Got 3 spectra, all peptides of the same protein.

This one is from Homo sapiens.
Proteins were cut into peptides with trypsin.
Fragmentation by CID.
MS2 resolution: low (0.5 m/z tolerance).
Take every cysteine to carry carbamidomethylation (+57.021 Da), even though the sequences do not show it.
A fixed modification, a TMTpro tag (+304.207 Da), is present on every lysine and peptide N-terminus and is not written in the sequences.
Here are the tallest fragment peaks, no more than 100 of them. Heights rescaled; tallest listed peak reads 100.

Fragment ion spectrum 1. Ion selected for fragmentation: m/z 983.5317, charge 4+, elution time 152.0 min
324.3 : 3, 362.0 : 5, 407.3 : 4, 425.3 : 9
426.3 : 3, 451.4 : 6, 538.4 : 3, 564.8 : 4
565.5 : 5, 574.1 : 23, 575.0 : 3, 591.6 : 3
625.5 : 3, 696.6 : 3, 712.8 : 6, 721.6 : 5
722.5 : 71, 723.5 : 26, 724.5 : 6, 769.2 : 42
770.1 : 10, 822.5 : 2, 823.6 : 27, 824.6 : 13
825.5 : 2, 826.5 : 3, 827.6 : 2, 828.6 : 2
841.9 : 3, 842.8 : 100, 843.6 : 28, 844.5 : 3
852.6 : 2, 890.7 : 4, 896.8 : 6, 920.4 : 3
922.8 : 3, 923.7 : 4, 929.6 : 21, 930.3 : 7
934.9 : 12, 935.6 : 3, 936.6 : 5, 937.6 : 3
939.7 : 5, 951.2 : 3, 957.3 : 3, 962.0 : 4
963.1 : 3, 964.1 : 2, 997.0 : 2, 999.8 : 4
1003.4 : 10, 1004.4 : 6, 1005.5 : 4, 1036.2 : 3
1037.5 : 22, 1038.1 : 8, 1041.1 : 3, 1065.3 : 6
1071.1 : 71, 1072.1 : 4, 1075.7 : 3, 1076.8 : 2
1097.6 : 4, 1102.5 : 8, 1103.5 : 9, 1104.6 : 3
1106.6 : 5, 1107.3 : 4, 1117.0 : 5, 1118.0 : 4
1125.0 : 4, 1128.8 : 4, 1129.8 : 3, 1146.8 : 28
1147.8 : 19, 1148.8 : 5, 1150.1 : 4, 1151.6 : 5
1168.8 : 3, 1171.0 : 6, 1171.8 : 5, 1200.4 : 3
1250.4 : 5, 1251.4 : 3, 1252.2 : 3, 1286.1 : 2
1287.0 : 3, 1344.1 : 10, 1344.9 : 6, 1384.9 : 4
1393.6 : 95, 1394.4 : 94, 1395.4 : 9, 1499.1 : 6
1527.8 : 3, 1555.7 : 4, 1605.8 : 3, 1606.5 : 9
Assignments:
- b9^2+, 842.8
- b19^2+, 1393.6
- y4, 722.5
- b8^2+, 769.2
- y8, 1146.8
- y5, 823.6
- y4 isotope, 723.5
- y8^2+, 574.1
- y8 isotope, 1147.8
- y5 isotope, 824.6
- b11^2+, 934.9
- b18^2+, 1344.1
- y1, 451.4
- y6, 936.6
- a3, 939.7
- y8-18, 1128.8
- y3, 625.5
- y2, 538.4
- y6 isotope, 937.6
ID: TEKVDLELFPSPDMECADVPLLTPSSK
Certainty: 99%

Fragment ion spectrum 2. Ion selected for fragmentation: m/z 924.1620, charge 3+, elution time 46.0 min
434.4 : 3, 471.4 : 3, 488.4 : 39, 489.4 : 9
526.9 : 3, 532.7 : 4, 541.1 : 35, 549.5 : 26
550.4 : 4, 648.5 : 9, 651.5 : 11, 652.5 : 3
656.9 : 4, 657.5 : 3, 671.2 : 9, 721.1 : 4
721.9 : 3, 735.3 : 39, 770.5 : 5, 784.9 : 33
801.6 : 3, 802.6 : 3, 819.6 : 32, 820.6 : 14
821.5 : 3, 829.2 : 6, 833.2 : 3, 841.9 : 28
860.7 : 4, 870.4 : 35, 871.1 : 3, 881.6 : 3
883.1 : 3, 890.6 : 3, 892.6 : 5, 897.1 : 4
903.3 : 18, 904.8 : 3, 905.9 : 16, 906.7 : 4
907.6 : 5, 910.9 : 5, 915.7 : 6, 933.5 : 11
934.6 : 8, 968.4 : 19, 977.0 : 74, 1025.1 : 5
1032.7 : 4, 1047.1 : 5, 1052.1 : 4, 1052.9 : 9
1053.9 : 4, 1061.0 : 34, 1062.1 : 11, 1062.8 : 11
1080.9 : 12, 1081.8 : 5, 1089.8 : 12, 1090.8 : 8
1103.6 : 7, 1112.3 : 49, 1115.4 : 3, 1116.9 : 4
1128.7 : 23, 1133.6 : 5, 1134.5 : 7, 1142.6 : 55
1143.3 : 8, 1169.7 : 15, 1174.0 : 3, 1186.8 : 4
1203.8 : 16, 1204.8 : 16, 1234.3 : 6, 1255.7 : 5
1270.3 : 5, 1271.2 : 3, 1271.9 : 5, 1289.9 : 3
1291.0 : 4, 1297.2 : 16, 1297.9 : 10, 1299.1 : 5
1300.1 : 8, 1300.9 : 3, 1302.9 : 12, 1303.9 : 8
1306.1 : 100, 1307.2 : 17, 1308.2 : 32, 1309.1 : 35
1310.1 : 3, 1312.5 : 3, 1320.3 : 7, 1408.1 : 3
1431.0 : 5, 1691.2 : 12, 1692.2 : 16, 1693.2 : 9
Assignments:
- b7^2+, 735.3
- y4, 488.4
- b10^2+, 870.4
- b4^2+, 541.1
- b14^2+, 1061.0
- b8^2+, 784.9
- y7, 819.6
- b9^2+, 841.9
- b2, 549.5
- y11, 1203.8
- y7 isotope, 820.6
- y15, 1691.2
- y12, 1302.9
- y10, 1089.8
- b4, 1080.9
- y8, 933.5
- y5, 651.5
- b3, 648.5
- y4 isotope, 489.4
- b6^2+, 671.2
- y10 isotope, 1090.8
- y8 isotope, 934.6
- y12 isotope, 1303.9
- b4 isotope, 1081.8
- y13, 1431.0
- b2 isotope, 550.4
- y9, 1032.7
- y5 isotope, 652.5
- b1, 434.4
- y7-18, 801.6
- y4-17, 471.4
ID: EDVKPYQVNGVNPAYPESR
Certainty: 99%

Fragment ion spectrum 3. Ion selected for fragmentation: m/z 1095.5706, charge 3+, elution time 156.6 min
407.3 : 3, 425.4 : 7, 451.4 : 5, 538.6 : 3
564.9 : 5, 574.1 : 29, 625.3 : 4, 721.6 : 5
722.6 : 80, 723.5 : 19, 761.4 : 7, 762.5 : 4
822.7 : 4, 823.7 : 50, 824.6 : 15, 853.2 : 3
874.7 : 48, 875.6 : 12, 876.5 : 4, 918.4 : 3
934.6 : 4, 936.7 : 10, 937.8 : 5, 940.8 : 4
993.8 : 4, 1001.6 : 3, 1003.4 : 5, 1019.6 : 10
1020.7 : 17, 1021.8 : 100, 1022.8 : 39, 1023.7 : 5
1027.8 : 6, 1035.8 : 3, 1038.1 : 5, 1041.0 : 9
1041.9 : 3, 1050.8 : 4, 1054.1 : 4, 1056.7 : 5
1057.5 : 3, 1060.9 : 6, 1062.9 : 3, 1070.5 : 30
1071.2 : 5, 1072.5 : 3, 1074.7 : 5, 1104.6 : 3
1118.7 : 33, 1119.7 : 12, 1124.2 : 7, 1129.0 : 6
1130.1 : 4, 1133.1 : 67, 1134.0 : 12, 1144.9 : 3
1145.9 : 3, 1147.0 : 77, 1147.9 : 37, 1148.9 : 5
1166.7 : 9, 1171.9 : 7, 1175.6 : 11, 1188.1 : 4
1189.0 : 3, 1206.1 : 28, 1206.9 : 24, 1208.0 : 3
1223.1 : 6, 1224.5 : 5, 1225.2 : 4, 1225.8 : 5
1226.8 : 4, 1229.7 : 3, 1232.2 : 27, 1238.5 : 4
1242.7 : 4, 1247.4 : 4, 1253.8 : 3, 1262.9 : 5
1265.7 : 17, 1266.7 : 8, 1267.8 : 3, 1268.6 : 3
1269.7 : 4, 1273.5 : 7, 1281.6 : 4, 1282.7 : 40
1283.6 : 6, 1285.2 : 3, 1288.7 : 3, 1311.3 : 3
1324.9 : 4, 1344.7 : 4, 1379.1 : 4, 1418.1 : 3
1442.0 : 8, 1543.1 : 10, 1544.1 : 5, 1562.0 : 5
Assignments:
- b6, 1021.8
- y4, 722.6
- y8, 1147.0
- y5, 823.7
- b5, 874.7
- b6 isotope, 1022.8
- y8 isotope, 1147.9
- b17^2+, 1118.7
- b16^2+, 1070.5
- y8^2+, 574.1
- y4 isotope, 723.5
- b15^2+, 1020.7
- y5 isotope, 824.6
- b5 isotope, 875.6
- y6, 936.7
- y16^2+, 1041.0
- y1, 451.4
- y20^2+, 1262.9
- y6 isotope, 937.8
- y14^2+, 934.6
- y2, 538.6
ID: VDLELFPSPDM[Oxidation]ECADVPLLTPSSK
Certainty: 99%

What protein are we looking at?
Protein C-ets-1 (ETS1, P14921).

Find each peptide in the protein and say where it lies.
TEKVDLELFPSPDMECADVPLLTPSSK (16-42), VDLELFPSPDMECADVPLLTPSSK (19-42), EDVKPYQVNGVNPAYPESR (135-153).

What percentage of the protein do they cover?
Coverage by residue: 46 of 441 (10%).